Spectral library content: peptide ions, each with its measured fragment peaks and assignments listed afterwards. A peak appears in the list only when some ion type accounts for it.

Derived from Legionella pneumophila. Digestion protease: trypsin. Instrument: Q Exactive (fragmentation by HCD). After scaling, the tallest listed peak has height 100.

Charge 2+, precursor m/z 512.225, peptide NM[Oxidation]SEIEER
[175.119, 19] y1
[198.088, 13] b2-CH4SO
[245.060, 11] b2-NH3
[262.086, 31] b2
[285.120, 4] b3-CH4SO
[304.162, 33] y2
[372.680, 4] y6-H2O^2
[415.194, 4] y3-H2O
[433.205, 37] y3
[546.289, 40] y4
[657.322, 9] y5-H2O
[675.333, 35] y5
[744.353, 8] y6-H2O
[762.365, 100] y6
Certainty: 99%

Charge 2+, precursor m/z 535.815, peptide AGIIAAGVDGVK
[129.066, 3] b2
[129.102, 6] y1-H2O
[143.118, 9] GI-CO internal
[147.113, 8] y1
[157.133, 8] IA-CO internal
[171.113, 8] GI internal
[185.128, 20] IA internal
[199.180, 14] II-CO internal
[200.103, 11] AAG internal
[214.155, 8] a3
[227.175, 5] II internal
[242.150, 61] b3
[256.165, 30] IAA internal
[272.124, 3] GVD internal
[284.197, 6] GII internal
[285.192, 9] y3-H2O
[299.171, 6] AAGV internal
[303.202, 26] y3
[313.187, 19] IAAG internal
[327.239, 16] a4
[329.145, 3] GVDG internal
[343.162, 3] AGVD internal
[355.234, 10] b4
[398.276, 5] a5
[400.219, 5] y4-H2O
[418.229, 12] y4
[426.271, 5] b5
[517.298, 4] y5
[574.320, 32] y6
[645.357, 58] y7
[716.394, 100] y8
[829.478, 49] y9
Certainty: 99%

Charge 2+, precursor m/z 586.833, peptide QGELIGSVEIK
[101.071, 11] a1
[102.055, 11] imm. E
[129.102, 43] y1-H2O
[130.086, 16] y1-NH3
[147.113, 34] y1
[168.077, 11] b2-H2O
[169.061, 8] b2-NH3
[186.087, 15] b2
[258.145, 11] IGS internal
[260.197, 33] y2
[297.119, 11] b3-H2O
[298.103, 26] b3-NH3
[315.130, 23] b3
[371.228, 10] y3-H2O
[373.172, 17] GSVE internal
[389.239, 8] y3
[410.203, 12] b4-H2O
[411.187, 29] b4-NH3
[575.340, 9] y5
[577.824, 41] prec-H2O^2
[632.361, 100] y6
[745.447, 39] y7
[858.529, 18] y8
[895.452, 22] b9-H2O
Certainty: 99%

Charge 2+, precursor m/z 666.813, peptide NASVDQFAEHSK
[101.071, 32] imm. Q
[110.072, 12] imm. H
[129.102, 14] y1-H2O
[141.066, 27] AS-H2O internal
[147.113, 10] y1
[158.092, 92] a2
[159.076, 8] AS internal
[159.113, 23] SV-CO internal
[169.061, 10] b2-NH3
[186.087, 100] b2
[187.108, 9] SV internal
[225.098, 6] HS internal
[234.145, 19] y2
[244.093, 9] DQ internal
[255.108, 66] b3-H2O
[273.119, 22] b3
[302.134, 7] SVD internal
[353.192, 8] y3-H2O
[354.177, 20] b4-H2O
[371.203, 36] y3
[481.222, 7] y8^2
[500.246, 18] y4
[571.283, 32] y5
[574.272, 21] y10^2
[609.790, 6] y11^2
[718.352, 32] y6
[828.401, 7] y7-H2O
[829.383, 21] y7-NH3
[846.410, 24] y7
[943.426, 14] y8-H2O
[961.437, 92] y8
[1060.505, 38] y9
[1147.537, 63] y10
Certainty: 99%